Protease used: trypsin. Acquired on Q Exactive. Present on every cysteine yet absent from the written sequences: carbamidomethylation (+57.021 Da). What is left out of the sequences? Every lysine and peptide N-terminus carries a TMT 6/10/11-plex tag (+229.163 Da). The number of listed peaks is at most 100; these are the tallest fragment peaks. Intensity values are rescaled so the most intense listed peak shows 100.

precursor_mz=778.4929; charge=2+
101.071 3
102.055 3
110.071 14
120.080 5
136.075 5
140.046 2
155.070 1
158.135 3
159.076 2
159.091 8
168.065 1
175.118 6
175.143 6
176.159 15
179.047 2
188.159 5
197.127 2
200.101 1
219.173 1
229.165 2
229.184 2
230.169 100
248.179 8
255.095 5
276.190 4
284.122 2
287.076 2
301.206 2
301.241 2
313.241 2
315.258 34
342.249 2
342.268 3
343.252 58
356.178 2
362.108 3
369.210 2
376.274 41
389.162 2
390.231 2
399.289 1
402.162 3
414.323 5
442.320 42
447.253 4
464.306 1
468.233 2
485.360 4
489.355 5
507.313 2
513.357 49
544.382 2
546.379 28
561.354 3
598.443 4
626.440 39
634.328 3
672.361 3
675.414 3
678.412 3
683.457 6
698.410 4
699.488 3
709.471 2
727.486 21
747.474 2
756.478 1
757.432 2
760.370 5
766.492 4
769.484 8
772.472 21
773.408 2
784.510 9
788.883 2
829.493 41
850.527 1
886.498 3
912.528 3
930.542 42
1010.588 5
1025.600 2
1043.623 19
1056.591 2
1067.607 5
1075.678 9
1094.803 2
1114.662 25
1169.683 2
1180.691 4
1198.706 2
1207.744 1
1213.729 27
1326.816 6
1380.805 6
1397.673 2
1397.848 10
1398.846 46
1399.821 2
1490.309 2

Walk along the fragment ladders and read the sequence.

Precursor at m/z 778.4929 and 2+, hence neutral mass 1554.971 Da.

y-ion series, C-terminus onward, starting at 19.018 (water plus a proton):
y1 376.274: +357.256 = K(+229.16)
y2 489.355: +113.081 = L/I
y3 546.379: +57.024 = G
y4 675.414: +129.035 = E
y5 772.472: +97.058 = P
y6 829.493: +57.021 = G
y7 930.542: +101.049 = T
y8 1043.623: +113.081 = L/I
y9 1114.662: +71.039 = A
y10 1213.729: +99.067 = V
Difference between MH+ and the last y ion: 342.25 = L/I with the terminal +229.16

Take a proton (1.007) as the start and read the b series from the N-terminus:
b1 343.252: +342.245 = L/I with the terminal +229.16
b2 442.320: +99.068 = V
b3 513.357: +71.037 = A
b4 626.440: +113.083 = L/I
b5 727.486: +101.046 = T
b6 784.510: +57.024 = G

Record: peptide IVALTGPEGLK, matched; mass 1554.975 Da, calculated. The mass differences alone cannot distinguish L from I.

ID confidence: confident, 99%
Peak annotations: [(376.274, "y1"), (489.355, "y2"), (546.379, "y3"), (675.414, "y4"), (772.472, "y5"), (829.493, "y6"), (930.542, "y7"), (1043.623, "y8"), (1114.662, "y9"), (1213.729, "y10"), (343.252, "b1"), (442.320, "b2"), (513.357, "b3"), (626.440, "b4"), (727.486, "b5"), (784.510, "b6"), (912.528, "y7-18"), (709.471, "b5-18"), (766.492, "b6-18"), (315.258, "a1"), (414.323, "a2"), (485.360, "a3"), (598.443, "a4"), (699.488, "a5"), (769.484, "prec-18^2"), (159.076, "internal TG"), (284.122, "internal GPE"), (369.210, "internal LTGP"), (102.055, "immonium E"), (230.169, "intact tag")]